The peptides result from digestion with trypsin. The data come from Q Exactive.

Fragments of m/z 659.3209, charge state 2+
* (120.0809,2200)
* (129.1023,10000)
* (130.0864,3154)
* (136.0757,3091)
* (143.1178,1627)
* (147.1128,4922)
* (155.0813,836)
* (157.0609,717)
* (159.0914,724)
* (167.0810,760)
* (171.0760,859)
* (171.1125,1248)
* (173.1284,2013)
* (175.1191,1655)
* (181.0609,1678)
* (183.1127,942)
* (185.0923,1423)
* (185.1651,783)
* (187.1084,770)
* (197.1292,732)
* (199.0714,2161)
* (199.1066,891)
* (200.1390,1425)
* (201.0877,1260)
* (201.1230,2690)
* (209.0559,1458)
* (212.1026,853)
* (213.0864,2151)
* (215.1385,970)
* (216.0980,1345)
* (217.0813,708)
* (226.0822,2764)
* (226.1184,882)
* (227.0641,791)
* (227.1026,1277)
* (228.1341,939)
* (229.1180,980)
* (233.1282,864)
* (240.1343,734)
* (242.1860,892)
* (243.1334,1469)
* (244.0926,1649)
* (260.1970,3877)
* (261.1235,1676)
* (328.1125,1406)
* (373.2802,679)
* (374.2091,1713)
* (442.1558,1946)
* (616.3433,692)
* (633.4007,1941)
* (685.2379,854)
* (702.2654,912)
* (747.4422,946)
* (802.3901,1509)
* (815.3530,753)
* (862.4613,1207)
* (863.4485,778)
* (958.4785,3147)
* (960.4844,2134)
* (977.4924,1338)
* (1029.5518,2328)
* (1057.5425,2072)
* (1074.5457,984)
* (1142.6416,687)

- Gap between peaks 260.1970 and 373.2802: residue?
  The match is leucine or isoleucine (L/I): gap 113.0832, residue mass 113.0841.

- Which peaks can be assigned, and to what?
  {"y1 +K": 147.1128, "y2 +I": 260.1970, "y3 +I": 373.2802, "y5 +PY": 633.4007, "y6 +N": 747.4422, "y7 +D": 862.4613, "y8 +D": 977.4924, "y9 +P": 1074.5457, "b2 +EN": 244.0926, "b6": 685.2379, "y1-H2O": 129.1023, "y1-NH3": 130.0864, "y2-H2O": 242.1860, "b2-H2O": 226.0822, "b2-NH3": 227.0641, "a2": 216.0980, "PDD internal": 328.1125, "PYI internal": 374.2091, "NPDD internal": 442.1558, "imm Y": 136.0757}

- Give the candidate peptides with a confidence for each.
  - ENPDDNPYIIK, probability 99%

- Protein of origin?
  DJ-1/PfpI domain-containing protein (AA0117_g2029, A0A4Q4NR28, Alternaria alternata), residues 194 to 204; it is shared, with other genes numbering 1.

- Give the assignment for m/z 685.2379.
  Identity of m/z 685.2379: b6 - the first 6 residues (ENPDDN), charge 1+.